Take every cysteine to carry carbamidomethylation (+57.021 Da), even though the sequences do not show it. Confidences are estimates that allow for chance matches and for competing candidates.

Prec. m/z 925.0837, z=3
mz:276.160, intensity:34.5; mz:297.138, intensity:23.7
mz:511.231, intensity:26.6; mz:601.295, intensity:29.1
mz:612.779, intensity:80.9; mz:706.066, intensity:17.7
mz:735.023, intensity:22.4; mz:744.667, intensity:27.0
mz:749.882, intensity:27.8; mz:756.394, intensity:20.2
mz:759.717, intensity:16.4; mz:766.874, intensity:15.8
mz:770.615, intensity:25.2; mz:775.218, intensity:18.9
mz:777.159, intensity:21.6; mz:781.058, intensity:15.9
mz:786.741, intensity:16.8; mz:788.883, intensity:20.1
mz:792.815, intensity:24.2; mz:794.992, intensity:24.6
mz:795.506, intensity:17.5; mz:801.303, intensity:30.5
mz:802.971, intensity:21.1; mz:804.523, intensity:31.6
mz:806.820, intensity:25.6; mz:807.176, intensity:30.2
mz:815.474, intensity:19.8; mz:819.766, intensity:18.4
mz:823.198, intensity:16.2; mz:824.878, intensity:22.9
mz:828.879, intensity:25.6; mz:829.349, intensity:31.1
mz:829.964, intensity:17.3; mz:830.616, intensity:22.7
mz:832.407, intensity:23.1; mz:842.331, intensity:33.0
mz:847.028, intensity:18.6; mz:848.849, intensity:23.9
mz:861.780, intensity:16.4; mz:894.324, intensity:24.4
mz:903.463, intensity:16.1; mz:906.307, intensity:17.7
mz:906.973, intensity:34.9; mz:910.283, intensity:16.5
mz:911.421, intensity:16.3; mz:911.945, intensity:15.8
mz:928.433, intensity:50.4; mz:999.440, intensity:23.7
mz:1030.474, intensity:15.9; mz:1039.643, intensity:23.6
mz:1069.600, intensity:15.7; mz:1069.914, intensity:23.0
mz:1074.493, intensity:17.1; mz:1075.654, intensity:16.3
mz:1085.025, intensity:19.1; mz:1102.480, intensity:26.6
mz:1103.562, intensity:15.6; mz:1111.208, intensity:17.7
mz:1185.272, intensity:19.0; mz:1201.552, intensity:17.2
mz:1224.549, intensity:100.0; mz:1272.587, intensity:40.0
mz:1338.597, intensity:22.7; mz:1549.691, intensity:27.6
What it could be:
* DGSLTHDQTFVAYNPQAVFCMDTR	0.90
Modified residues: only the fixed ones; Share of listed intensity explained: 24%; Bond coverage: 6 of 23; Measured neutral mass: 2772.229 Da; Order not fixed by the main ion series: D1-F10, P15-Q16, A17-R24
Fragment assignments: 297.14 is b6-H2O++; 612.78 is y10++; 999.44 is y8+; 1074.49 is a10+; 1102.48 is b10+; 1201.55 is b11+; 1224.55 is y10+; 1272.59 is b12+; 1338.60 is y11+; 1549.69 is b14+

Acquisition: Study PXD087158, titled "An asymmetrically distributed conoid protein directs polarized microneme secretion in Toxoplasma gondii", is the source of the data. Sample from Toxoplasma gondii ME49. Recorded for this sample: extract: streptavidin enrichment of biotinylated proteins, in-gel tryptic digest. The sample was digested using trypsin.